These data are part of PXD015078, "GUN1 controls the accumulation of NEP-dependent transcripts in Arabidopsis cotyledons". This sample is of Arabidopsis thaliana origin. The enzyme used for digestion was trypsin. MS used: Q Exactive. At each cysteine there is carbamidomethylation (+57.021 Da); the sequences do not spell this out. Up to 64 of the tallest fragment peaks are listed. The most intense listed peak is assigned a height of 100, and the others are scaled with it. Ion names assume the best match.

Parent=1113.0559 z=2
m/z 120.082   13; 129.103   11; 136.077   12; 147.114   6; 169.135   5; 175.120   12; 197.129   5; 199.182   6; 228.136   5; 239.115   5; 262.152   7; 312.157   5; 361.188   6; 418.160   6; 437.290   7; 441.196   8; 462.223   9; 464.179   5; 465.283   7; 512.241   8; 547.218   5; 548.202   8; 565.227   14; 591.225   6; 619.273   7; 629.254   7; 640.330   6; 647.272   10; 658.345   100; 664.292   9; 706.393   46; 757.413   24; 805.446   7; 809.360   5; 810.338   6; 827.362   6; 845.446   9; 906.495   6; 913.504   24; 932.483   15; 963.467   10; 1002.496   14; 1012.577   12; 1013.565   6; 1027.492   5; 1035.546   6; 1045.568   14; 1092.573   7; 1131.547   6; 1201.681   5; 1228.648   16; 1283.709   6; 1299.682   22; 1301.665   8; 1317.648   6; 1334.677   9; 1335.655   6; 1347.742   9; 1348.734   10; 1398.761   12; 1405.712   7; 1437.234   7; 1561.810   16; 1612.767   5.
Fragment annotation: 147.114 [y1]; 462.223 [y4]; 658.345 [y6]; 757.413 [y7]; 913.504 [y9]; 1012.577 [y10]; 1228.648 [y12]; 1299.682 [y13]; 1398.761 [y14]; 1561.810 [y15]; 418.160 [b4]; 565.227 [b5]; 664.292 [b6]; 827.362 [b7]; 129.103 [y1-H2O]; 640.330 [y6-H2O]; 547.218 [b5-H2O]; 548.202 [b5-NH3]; 647.272 [b6-NH3]; 809.360 [b7-H2O]; 810.338 [b7-NH3]; 169.135 [internal VP-CO]; 197.129 [internal VP]; 312.157 [internal PVD]; 361.188 [internal NFV]; 464.179 [internal SDNF]; 512.241 [internal PVDEA]; 120.082 [imm F]; 136.077 [imm Y]
Best match: TSDNFVYVASEVGVVPVDEAK [0.99]
Modifications: none | Chemical formula: C99H153N23O35 | Precursor mass error: +3.3 ppm | Bond coverage: 12 of 20 | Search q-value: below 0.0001 | Neutral mass: 2224.097 Da | Order not fixed by the main ion series: T1-N4, S10-E11, G13-V14, P16-V17, D18-A20